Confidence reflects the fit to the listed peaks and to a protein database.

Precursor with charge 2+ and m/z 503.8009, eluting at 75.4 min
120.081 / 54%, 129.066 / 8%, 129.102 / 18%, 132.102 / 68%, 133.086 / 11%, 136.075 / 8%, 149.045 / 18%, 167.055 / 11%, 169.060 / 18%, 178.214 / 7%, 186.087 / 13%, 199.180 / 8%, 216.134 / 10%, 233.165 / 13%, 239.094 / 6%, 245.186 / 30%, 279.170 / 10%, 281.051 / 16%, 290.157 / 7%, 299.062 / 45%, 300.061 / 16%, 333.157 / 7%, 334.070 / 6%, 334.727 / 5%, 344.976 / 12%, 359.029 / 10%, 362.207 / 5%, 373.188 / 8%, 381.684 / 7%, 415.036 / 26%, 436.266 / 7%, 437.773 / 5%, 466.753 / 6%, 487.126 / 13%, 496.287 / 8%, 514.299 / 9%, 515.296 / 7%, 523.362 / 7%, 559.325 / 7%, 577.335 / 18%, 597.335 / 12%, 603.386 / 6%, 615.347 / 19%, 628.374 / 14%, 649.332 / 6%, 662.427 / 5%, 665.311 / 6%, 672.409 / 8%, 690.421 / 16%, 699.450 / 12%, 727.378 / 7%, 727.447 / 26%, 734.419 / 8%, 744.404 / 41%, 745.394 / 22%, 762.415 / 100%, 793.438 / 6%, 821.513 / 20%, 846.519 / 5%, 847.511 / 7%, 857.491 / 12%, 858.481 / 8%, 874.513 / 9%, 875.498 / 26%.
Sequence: GQSKITFLL (prob. 99%)
Formula: C47H79N11O13 | Calculated mass: 1005.5859 Da | Error: +1.4 ppm | Bond coverage: 5 of 8 | From protein: Importin-5 (IPO5, O00410) | Residues: 38-46 | Organism: Homo sapiens | Order taken from the database: G1-Q2, S3-I5
Interpreted peaks:
120.081 / 54% immonium F, 129.066 / 8% unknown, 129.102 / 18% unknown, 132.102 / 68% y1, 133.086 / 11% unknown, 136.075 / 8% unknown, 149.045 / 18% unknown, 167.055 / 11% unknown, 169.060 / 18% b2-NH3, 178.214 / 7% unknown, 186.087 / 13% b2, 199.180 / 8% unknown, 216.134 / 10% int. SK, 233.165 / 13% unknown, 239.094 / 6% unknown, 245.186 / 30% y2, 279.170 / 10% unknown, 281.051 / 16% unknown, 290.157 / 7% unknown, 299.062 / 45% unknown, 300.061 / 16% unknown, 333.157 / 7% unknown, 334.070 / 6% unknown, 334.727 / 5% unknown, 344.976 / 12% unknown, 359.029 / 10% unknown, 362.207 / 5% int. ITF, 373.188 / 8% unknown, 381.684 / 7% unknown, 415.036 / 26% unknown, 436.266 / 7% unknown, 437.773 / 5% unknown, 466.753 / 6% unknown, 487.126 / 13% unknown, 496.287 / 8% b5-H2O, 514.299 / 9% b5, 515.296 / 7% unknown, 523.362 / 7% unknown, 559.325 / 7% unknown, 577.335 / 18% unknown, 597.335 / 12% b6-H2O, 603.386 / 6% unknown, 615.347 / 19% b6, 628.374 / 14% unknown, 649.332 / 6% unknown, 662.427 / 5% unknown, 665.311 / 6% unknown, 672.409 / 8% unknown, 690.421 / 16% unknown, 699.450 / 12% unknown, 727.378 / 7% unknown, 727.447 / 26% unknown, 734.419 / 8% a7, 744.404 / 41% b7-H2O, 745.394 / 22% b7-NH3, 762.415 / 100% b7, 793.438 / 6% unknown, 821.513 / 20% y7, 846.519 / 5% unknown, 847.511 / 7% unknown, 857.491 / 12% b8-H2O, 858.481 / 8% unknown, 874.513 / 9% unknown, 875.498 / 26% b8.

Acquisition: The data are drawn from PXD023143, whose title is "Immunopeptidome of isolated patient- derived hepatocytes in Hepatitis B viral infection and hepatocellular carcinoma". Source organism: Homo sapiens. Experimental condition: extract: HLA-I bound peptides (immunoprecipitation). Note that the peptides were measured with no protease digestion. Fragment spectra were generated by HCD and measured on Orbitrap Fusion Lumos.